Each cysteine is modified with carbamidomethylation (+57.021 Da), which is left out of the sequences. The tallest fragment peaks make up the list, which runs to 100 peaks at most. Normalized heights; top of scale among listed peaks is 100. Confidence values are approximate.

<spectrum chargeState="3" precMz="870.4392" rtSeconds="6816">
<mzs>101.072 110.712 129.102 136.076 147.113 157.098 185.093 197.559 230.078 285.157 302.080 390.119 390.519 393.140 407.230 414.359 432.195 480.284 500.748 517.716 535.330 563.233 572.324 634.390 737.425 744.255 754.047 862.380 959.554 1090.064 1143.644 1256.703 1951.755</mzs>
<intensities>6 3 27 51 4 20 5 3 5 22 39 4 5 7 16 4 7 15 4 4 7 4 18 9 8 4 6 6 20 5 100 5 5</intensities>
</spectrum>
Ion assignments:
101.072,immonium Q
129.102,a2
136.076,immonium Y
147.113,y1
157.098,b2
185.093,internal-PS
230.078,internal-ND
285.157,b3
393.140,internal-NDY
407.230,y3
432.195,b4
480.284,y8++
535.330,y4
563.233,b5
572.324,y10++
634.390,y5
862.380,b8
959.554,y8
1143.644,y10
Best match: GVQM[Oxidation]MLDAVNDYLPSPLDVKPYK (confidence 0.85); GVQMM[Oxidation]LDAVNDYLPSPLDVKPYK (confidence 0.10)
Formula: C117H185N27O36S2; Precursor error: +1.6 ppm; Cleavages seen: 11 of 22; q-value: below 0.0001; Precursor neutral mass: 2608.296 Da

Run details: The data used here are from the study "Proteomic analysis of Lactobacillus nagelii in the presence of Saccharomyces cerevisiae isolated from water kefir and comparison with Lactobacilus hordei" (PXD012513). Enzyme: trypsin. The fragmentation method was HCD, and the measurements were made on Q Exactive HF.